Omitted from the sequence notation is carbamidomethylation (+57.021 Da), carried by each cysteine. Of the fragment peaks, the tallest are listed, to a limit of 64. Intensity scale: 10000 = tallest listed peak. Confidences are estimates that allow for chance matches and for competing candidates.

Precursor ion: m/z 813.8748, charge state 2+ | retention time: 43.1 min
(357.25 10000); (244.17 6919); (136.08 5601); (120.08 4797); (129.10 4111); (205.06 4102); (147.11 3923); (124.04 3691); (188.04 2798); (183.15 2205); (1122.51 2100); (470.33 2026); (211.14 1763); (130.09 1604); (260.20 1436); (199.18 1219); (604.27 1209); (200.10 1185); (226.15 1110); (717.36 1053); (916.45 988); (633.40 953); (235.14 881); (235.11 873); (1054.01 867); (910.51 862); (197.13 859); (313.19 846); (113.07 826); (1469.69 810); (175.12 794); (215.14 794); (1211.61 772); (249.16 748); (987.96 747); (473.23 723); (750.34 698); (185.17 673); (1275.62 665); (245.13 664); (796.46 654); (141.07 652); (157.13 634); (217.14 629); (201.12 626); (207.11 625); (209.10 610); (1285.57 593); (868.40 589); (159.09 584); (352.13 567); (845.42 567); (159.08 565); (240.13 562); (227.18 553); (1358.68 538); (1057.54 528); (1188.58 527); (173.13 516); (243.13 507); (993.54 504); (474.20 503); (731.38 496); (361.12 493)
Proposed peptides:
* GM[+15.9949]FSMM[+15.9949]NYYLPLK (0.95)
Mods: oxidation on M2 and oxidation on M6
Calculated mass: 1625.7292 Da
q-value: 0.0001
Species: Roseburia intestinalis
Measured neutral mass: 1625.735 Da
Order taken from the database: G1-M2
Matched peaks: imm(F) (120.08) | y(1)-H2O+ (129.10) | y(1)-NH3+ (130.09) | imm(Y) (136.08) | b(2)-CH4SO+ (141.07) | y(1)+ (147.11) | internal LP-CO (183.15) | b(2)+ (205.06) | internal FS-CO (207.11) | internal LP (211.14) | internal FS (235.11) | y(2)+ (260.20) | b(3)+ (352.13) | y(3)+ (357.25) | y(4)+ (470.33) | y(5)+ (633.40) | y(6)+ (796.46) | y(7)+ (910.51) | y(8)-CH4SO+ (993.54) | y(8)+ (1057.54) | y(9)+ (1188.58) | y(10)-CH4SO+ (1211.61) | y(10)+ (1275.62) | y(11)-CH4SO+ (1358.68)
Another precursor seems to contribute: YVSRDEVSADYIAHEKEILLAQIMNDPK/4 at m/z 812.67, with y(2)+ (244.17) | y(4)+ (473.23) | y(5)+ (604.27) | y(6)+ (717.36) | b(6)+ (750.34) | y(7)+ (845.42) | y(8)+ (916.45) | b(10)+ (1122.51) | b(11)+ (1285.57) | b(13)+ (1469.69)

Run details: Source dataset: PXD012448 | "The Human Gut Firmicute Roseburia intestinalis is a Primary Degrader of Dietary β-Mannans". This one is from Roseburia intestinalis L1-82. Sample details: strain: L1-82; genome: PRJNA30005; medium: YCFA with 0.5% glucose; time: mid-exponential phase. The protein sample was treated with trypsin for digestion. MS instrument: Q Exactive | fragmentation: HCD.